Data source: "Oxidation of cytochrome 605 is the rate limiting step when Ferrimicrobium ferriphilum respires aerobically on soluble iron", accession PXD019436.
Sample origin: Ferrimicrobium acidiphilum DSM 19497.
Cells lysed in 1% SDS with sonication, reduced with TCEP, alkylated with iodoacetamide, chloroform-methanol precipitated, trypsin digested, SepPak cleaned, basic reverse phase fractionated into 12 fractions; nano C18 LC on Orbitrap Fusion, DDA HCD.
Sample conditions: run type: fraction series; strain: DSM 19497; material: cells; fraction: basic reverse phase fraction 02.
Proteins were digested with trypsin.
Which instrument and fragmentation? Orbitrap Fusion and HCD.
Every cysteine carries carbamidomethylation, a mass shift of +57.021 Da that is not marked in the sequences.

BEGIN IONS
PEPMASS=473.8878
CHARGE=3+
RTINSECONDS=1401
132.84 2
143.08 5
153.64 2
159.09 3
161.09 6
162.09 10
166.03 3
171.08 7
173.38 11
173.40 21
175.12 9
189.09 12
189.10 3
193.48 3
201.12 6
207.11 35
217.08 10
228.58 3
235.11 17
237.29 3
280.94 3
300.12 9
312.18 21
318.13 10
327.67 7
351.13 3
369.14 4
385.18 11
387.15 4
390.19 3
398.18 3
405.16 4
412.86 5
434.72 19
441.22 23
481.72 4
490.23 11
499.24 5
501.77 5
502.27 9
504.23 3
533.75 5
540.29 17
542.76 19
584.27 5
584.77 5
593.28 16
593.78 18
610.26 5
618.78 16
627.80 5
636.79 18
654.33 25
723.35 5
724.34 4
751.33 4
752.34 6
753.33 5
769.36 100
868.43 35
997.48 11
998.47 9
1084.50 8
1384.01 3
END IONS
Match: FSTSEVN(+0.98)NVEHR, probability 99%
Modified residues: deamidation on N7
Mass error: -0.7 ppm
Explained intensity: 72%
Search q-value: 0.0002
Protein: NADH-quinone oxidoreductase (nqo3, A0A0D8FYQ4)
Protein positions: 269-280
Organism: Ferrimicrobium acidiphilum
Observed mass: 1418.642 Da
Peak annotations:
| m/z | ion |
|---|---|
| 161.09 | internal ST-CO |
| 171.08 | internal ST-H2O |
| 175.12 | y1+ |
| 189.09 | internal ST |
| 207.11 | a2+ |
| 217.08 | internal SE |
| 235.11 | b2+ |
| 312.18 | y2+ |
| 327.67 | y5++ |
| 385.18 | y6++ |
| 405.16 | internal STSE |
| 434.72 | y7++ |
| 441.22 | y3+ |
| 490.23 | y8-H2O++ |
| 499.24 | y8++ |
| 533.75 | y9-H2O++ |
| 540.29 | y4+ |
| 542.76 | y9++ |
| 584.27 | y10-H2O++ |
| 584.77 | y10-NH3++ |
| 593.28 | y10++ |
| 593.78 | y10++ iso1 |
| 627.80 | y11-H2O++ |
| 636.79 | y11++ |
| 654.33 | y5+ |
| 752.34 | y6-NH3+ |
| 769.36 | y6+ |
| 868.43 | y7+ |
| 997.48 | y8+ |
| 1084.50 | y9+ |